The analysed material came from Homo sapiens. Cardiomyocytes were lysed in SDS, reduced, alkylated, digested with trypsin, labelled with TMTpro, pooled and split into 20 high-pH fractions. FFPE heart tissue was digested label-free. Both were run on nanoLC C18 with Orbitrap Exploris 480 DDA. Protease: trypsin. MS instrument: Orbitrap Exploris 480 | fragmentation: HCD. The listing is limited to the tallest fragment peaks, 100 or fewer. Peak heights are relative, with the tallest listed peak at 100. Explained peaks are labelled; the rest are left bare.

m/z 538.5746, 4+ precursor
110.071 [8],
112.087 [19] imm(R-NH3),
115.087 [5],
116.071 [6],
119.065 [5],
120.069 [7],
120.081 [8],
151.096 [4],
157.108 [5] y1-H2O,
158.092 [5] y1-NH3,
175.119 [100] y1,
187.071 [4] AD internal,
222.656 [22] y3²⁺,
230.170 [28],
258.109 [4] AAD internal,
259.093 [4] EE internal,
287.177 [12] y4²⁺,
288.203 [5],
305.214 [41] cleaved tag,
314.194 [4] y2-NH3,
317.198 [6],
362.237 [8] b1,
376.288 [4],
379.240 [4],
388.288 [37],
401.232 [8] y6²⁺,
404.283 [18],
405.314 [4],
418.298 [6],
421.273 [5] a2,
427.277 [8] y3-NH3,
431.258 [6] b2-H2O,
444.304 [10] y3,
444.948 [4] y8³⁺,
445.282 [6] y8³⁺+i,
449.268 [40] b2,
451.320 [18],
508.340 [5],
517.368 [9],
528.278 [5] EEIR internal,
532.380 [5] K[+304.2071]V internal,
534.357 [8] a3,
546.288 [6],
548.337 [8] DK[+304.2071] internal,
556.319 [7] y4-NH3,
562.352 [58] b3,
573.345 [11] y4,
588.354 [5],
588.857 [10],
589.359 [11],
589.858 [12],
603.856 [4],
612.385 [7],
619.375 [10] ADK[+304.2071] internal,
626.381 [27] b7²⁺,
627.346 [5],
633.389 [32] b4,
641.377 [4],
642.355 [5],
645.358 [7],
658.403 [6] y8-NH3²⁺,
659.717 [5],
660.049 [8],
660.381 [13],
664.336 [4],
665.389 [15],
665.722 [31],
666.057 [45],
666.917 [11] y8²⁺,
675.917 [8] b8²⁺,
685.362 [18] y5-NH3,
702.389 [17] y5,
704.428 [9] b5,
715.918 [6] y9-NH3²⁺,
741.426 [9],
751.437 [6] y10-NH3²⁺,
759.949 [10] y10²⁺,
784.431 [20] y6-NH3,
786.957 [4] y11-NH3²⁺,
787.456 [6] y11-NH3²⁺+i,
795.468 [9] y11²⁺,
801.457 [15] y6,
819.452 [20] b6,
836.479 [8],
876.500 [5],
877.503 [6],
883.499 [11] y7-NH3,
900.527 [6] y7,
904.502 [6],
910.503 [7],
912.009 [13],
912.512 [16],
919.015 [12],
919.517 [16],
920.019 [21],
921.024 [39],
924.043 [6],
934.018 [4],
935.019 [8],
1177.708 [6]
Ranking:
1. [+304.2071]-GSLAADK[+304.2071]VVEEIRR | 0.99
Monoisotopic mass: 2150.2668 Da; Cleavages seen: 12 of 13; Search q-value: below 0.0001; Taxon: Homo sapiens